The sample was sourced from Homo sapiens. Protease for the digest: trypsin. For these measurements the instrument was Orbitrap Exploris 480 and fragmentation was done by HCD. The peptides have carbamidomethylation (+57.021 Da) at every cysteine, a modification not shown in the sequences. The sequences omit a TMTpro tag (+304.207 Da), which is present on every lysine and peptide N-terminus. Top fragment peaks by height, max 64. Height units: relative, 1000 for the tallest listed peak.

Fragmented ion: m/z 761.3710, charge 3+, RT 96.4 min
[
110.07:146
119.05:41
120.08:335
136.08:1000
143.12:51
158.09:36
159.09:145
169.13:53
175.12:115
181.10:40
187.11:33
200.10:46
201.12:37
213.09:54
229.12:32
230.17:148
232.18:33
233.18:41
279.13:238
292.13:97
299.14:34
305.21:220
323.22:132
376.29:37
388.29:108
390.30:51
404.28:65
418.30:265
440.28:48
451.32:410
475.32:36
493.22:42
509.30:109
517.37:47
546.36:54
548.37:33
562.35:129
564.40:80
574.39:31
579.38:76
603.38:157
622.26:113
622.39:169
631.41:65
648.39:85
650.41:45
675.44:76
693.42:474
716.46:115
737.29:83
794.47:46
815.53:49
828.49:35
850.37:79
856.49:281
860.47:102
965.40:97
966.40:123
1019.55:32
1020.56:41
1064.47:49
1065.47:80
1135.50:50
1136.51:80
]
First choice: GFLAYYQAVDLDECASR (almost certain, 99%)
Molecular formula: C95[13C]7H153N23[15N]2O32S | Explained intensity: 49% | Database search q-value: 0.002 | Precursor neutral mass: 2281.091 Da | Stretches of unproven order: G1-F2, C14-S16
Ions assigned: [(175.12, "y1+"), (493.22, "y4+"), (622.26, "y5+"), (737.29, "y6+"), (850.37, "y7+"), (965.40, "y8+"), (1064.47, "y9+"), (1135.50, "y10+"), (509.30, "b2+"), (622.39, "b3+"), (693.42, "b4+"), (856.49, "b5+"), (1019.55, "b6+"), (158.09, "y1-NH3+"), (828.49, "a5+"), (200.10, "int(QA)"), (201.12, "int(DL-CO)"), (229.12, "int(DL)"), (292.13, "int(YQ)"), (120.08, "imm(F)"), (136.08, "imm(Y)"), (305.21, "intact tag"), (1020.56, "b6+ 13C")]